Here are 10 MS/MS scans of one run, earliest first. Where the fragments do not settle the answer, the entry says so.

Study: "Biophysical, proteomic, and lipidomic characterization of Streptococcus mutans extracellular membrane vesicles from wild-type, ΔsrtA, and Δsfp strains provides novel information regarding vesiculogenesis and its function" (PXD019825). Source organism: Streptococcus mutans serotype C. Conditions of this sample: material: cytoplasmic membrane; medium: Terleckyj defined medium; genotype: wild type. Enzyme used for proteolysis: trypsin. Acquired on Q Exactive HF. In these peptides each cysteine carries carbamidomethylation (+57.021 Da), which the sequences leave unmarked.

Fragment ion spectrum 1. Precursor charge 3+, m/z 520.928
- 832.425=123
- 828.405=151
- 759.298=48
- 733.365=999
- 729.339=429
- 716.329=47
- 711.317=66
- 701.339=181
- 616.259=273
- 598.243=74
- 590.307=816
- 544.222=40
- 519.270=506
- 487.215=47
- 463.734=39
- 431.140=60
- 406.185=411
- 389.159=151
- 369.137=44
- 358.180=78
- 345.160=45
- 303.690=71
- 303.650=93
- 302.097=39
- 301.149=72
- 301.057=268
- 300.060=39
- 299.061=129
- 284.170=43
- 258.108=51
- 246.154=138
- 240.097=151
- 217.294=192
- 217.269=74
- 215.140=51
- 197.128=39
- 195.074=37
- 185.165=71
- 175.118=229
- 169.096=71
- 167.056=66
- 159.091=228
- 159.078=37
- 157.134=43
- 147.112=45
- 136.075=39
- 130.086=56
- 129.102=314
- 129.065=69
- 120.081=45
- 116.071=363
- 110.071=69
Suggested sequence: unknown

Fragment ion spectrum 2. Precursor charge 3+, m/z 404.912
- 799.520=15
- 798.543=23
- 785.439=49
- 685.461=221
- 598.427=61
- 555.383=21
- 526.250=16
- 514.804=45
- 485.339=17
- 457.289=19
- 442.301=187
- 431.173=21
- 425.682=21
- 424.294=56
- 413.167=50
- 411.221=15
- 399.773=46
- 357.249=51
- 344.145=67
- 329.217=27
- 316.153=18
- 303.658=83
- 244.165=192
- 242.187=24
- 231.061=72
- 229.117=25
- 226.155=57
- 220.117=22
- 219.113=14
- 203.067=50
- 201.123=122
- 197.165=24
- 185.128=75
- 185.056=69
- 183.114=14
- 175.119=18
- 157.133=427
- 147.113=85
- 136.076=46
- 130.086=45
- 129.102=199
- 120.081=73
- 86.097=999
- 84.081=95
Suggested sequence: unknown

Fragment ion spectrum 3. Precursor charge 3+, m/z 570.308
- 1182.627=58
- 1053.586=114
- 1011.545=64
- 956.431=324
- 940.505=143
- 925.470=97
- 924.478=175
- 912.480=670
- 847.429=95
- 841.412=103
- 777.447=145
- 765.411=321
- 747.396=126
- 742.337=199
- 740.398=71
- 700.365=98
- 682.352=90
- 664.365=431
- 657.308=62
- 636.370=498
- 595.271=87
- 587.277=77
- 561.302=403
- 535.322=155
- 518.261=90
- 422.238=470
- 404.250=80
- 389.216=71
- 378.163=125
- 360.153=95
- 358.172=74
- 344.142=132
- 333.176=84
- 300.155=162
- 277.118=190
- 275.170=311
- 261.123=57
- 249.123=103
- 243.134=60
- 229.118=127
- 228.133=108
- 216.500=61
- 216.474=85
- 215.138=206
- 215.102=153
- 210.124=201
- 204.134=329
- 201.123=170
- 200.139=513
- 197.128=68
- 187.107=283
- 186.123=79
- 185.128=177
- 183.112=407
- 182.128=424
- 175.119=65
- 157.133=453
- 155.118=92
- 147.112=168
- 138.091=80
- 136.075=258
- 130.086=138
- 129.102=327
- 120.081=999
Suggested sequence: not identified
Some peaks fit a peptide that may have been co-isolated: AIDVFFDGEK (2+), giving y1 147.112, b2 185.128, b3 300.155, y3 333.176, y5 595.271, y6 742.337, y7 841.412, y8 956.431

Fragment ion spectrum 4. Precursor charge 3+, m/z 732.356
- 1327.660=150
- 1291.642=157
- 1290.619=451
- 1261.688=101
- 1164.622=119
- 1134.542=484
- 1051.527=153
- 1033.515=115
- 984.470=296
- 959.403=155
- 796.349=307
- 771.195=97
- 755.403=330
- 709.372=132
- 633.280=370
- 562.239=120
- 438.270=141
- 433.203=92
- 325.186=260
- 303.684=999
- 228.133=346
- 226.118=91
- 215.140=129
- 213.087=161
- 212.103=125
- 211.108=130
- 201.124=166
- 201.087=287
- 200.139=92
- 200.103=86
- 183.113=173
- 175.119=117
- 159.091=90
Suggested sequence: no peptide assigned

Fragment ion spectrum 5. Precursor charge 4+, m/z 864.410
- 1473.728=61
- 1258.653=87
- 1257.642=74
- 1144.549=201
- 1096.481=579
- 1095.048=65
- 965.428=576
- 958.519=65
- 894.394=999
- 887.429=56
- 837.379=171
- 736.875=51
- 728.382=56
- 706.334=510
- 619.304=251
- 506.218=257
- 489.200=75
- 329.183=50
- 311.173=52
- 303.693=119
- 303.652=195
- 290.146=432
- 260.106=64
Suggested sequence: unassigned
Some peaks fit a peptide that may have been co-isolated: IKTENPGFDAALNTVQSSQADAVMAGMSITDDR (4+), giving y2 290.146, y4 506.218, y5 619.304, y6 706.334, y7 837.379, y8 894.394, y10 1096.481, b12 1257.642

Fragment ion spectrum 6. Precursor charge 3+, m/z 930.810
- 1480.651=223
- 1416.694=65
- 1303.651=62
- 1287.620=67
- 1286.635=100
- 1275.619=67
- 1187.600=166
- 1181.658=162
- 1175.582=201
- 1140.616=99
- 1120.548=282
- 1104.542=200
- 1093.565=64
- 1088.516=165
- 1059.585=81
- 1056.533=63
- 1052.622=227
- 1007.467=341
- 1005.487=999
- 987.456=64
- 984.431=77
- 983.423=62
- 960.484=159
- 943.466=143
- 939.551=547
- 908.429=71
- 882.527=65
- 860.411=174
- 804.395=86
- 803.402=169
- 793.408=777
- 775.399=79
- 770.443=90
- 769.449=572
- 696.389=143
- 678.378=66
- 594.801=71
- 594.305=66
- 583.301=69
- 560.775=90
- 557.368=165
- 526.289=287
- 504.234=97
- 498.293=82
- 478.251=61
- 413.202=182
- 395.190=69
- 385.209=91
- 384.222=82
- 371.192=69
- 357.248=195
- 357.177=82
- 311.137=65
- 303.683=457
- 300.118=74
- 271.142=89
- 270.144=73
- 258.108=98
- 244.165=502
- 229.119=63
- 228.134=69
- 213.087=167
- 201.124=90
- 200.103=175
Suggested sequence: unknown
Some peaks fit a peptide that may have been co-isolated: ALAQAGFDSVQVVEAQAVPDPDFSTVK (3+), giving b4 384.222, y7 793.408, b10 960.484, y9 1005.487, b12 1187.600, y12 1303.651

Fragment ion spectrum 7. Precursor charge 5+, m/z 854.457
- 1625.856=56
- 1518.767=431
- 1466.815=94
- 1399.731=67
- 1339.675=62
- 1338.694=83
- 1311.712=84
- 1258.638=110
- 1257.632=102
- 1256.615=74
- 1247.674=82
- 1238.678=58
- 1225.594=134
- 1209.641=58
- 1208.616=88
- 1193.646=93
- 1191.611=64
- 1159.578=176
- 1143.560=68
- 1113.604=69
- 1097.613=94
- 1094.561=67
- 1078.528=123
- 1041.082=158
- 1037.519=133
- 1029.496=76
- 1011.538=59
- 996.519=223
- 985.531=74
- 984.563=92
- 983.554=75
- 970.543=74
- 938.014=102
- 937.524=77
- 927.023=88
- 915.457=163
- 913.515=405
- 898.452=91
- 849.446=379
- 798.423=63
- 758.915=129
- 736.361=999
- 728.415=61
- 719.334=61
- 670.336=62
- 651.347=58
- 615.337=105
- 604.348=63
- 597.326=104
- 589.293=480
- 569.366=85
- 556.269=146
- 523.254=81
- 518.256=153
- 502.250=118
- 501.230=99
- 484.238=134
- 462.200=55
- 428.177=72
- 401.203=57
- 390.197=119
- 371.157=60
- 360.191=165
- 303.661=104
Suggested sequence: no confident match
Some peaks fit a peptide that may have been co-isolated: ISAETIIKEQGLDNLKVIDLPSDQKPYVYFIFAQDQK (5+), giving y3 390.197, b4 401.203, b5 502.250, y4 518.256, y5 589.293, b6 615.337, b7 728.415, y6 736.361, y7 849.446, y8 996.519, y9 1159.578, y10 1258.638, y12 1518.767

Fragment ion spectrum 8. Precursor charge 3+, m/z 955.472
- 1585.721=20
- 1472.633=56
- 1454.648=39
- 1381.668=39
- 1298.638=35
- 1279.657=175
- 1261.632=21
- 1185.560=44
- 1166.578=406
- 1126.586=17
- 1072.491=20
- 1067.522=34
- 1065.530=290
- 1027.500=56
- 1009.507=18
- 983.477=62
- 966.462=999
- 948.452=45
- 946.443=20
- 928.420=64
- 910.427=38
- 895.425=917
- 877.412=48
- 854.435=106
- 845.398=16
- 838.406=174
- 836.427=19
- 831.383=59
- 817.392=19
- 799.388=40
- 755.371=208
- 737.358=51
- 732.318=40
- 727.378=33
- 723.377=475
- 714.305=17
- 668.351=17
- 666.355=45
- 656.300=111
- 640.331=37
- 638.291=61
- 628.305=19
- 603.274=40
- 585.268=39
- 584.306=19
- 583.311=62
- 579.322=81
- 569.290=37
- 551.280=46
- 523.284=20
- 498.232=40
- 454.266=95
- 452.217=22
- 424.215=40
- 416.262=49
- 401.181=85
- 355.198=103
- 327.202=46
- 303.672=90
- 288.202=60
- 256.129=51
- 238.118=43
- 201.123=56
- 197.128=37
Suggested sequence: unassigned

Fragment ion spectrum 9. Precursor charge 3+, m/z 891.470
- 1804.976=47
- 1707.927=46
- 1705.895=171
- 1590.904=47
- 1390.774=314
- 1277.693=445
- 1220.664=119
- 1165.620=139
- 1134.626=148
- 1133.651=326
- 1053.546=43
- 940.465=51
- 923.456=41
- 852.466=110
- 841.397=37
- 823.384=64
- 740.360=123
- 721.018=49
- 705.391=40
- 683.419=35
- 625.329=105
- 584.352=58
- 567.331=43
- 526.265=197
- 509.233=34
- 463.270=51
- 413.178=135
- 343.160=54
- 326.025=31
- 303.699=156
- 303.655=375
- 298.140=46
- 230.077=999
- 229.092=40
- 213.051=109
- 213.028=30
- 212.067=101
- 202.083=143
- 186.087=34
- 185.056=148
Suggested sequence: no peptide assigned

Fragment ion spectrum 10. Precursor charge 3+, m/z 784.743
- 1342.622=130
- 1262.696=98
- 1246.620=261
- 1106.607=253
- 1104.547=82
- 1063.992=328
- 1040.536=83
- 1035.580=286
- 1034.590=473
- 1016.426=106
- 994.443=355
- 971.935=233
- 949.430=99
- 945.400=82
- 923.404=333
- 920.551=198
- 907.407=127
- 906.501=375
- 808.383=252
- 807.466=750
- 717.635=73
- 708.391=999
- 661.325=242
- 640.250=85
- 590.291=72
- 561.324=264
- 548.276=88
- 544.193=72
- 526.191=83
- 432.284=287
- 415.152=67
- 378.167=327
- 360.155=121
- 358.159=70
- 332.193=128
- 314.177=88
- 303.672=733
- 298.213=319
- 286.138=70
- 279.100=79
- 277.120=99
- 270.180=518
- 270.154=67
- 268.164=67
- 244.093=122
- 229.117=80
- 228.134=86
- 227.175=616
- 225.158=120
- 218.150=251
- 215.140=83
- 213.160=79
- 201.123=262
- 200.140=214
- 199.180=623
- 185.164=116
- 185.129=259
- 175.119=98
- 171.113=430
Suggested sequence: none found